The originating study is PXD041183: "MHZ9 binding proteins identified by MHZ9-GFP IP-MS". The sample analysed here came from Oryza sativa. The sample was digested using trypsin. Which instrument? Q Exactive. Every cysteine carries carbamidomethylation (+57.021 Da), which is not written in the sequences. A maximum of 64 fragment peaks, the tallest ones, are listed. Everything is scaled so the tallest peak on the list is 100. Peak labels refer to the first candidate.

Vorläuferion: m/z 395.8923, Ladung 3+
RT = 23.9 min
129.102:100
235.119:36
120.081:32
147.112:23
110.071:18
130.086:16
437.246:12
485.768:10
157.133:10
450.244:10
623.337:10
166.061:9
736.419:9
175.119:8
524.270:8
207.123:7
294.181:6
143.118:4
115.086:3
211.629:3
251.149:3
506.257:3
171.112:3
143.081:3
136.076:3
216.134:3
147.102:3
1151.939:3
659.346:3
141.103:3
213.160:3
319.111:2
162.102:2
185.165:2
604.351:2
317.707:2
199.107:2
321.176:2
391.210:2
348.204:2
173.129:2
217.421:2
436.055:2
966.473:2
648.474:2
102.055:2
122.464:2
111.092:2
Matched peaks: 147.112 y1, 294.181 y2, 524.270 y4, 623.337 y5, 736.419 y6, 437.246 y7(2+), 485.768 y8(2+), 216.134 b2, 450.244 b4, 129.102 y1-18, 130.086 y1-17, 506.257 y4-18, 199.107 b2-17, 185.165 internal LV-28, 207.123 internal PH-28, 213.160 internal LV, 235.119 internal PH, 251.149 internal HL, 348.204 internal PHL, 102.055 E immonium, 110.071 H immonium, 120.081 F immonium
Match: SKPHLVETFK - 0.99
Calculated monoisotopic mass: 1184.6554 Da | Matched intensity: 79% | Neutral mass: 1184.655 Da | Order not fixed by the main ion series: S1-K2, E7-T8